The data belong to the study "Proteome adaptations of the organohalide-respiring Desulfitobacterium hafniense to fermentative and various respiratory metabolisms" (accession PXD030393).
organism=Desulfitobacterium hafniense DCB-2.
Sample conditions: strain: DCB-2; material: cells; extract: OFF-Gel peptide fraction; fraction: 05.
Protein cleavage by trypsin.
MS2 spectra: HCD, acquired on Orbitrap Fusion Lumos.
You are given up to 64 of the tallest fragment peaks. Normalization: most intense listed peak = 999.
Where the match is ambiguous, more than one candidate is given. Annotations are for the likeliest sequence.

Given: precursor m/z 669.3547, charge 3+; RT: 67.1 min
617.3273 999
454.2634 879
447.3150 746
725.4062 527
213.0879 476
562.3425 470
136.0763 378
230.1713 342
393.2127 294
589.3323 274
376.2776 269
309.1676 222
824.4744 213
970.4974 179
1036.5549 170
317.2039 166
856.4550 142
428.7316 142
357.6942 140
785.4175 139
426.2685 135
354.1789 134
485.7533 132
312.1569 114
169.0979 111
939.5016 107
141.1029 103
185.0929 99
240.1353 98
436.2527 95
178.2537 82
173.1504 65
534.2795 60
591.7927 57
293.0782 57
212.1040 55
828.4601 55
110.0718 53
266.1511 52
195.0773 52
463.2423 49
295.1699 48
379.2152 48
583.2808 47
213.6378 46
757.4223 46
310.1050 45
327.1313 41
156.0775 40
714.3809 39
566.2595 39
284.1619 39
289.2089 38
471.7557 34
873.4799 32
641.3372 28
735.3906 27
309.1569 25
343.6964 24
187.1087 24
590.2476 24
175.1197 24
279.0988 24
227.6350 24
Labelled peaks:
* 110.0718 = Imm-H
* 136.0763 = Imm-Y
* 141.1029 = internal PA-CO
* 169.0979 = internal PA
* 185.0929 = internal PD-CO
* 212.1040 = internal NP
* 213.0879 = internal PD
* 227.6350 = b2^2
* 230.1713 = intact tag
* 240.1353 = internal PAA
* 279.0988 = internal YD
* 289.2089 = a1
* 309.1676 = b3^2
* 312.1569 = internal PDV
* 317.2039 = b1
* 327.1313 = internal NPD
* 354.1789 = internal PAAN
* 357.6942 = b4^2
* 376.2776 = y1
* 393.2127 = b5^2
* 426.2685 = a2
* 428.7316 = b6^2
* 436.2527 = b2-H2O
* 447.3150 = y2
* 454.2634 = b2
* 485.7533 = b7^2
* 534.2795 = b8^2
* 562.3425 = y3
* 566.2595 = internal PAANPD
* 583.2808 = b9-NH3^2
* 589.3323 = a3
* 590.2476 = internal PDVYD
* 591.7927 = b9^2
* 617.3273 = b3
* 714.3809 = b4
* 725.4062 = y4
* 757.4223 = a5
* 785.4175 = b5
* 824.4744 = y5
* 828.4601 = a6
* 856.4550 = b6
* 939.5016 = y6
* 970.4974 = b7
* 1036.5549 = y7
Peptide: (+229.16)-SHYPAANPDVYDAK(+229.16)
Probability correct: 0.99
Modifications: a TMT 6/10/11-plex tag on the N-terminus and a TMT 6/10/11-plex tag on K14
Chemical formula: C85[13C]8H138N20[15N]2O27
Calculated mass: 2005.0311 Da
Precursor mass error: +5.6 ppm
Bond coverage: 13 of 13
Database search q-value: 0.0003
Residues whose order the peaks leave open: none